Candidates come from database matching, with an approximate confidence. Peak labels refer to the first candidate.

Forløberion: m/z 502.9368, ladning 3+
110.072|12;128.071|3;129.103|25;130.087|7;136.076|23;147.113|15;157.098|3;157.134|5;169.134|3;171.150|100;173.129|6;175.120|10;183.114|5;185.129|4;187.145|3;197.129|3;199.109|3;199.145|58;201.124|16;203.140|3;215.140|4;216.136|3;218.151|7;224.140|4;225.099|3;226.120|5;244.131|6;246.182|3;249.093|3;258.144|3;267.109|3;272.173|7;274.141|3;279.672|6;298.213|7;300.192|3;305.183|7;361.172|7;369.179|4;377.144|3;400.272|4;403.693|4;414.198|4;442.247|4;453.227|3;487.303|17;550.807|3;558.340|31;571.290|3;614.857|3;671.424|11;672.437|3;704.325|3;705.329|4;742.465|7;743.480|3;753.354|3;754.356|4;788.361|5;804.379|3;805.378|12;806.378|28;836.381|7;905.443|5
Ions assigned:
175.120  y1+
272.173  y2+
400.272  y3+
487.303  y4+
558.340  y5+
279.672  y5++
671.424  y6+
742.465  y7+
550.807  y11++
614.857  y12++
836.381  b8+
226.120  internal-GSV-H2O
244.131  internal-GSV
258.144  internal-SVA
136.076  imm Y
Peptide call: YN[Deamidated]KDGSVAIASKPR
Estimated confidence: 98%
Molecular formula: C65H107N19O22
Theoretical neutral mass: 1505.7838 Da
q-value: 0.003
Protein: Succinyl-CoA:3-ketoacid coenzyme A transferase 1, mitochondrial (OXCT1, P55809)
Taxon: Homo sapiens
Observed mass: 1505.789 Da

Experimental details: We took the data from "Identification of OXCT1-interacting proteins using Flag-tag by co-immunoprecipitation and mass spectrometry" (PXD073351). Species of origin: Homo sapiens. The sample: strain: Huh7; material: cells; extract: Flag immunoprecipitate, in-gel trypsin digest. Proteins were subjected to digestion with trypsin. MS/MS on Q Exactive HF-X, fragmentation by HCD.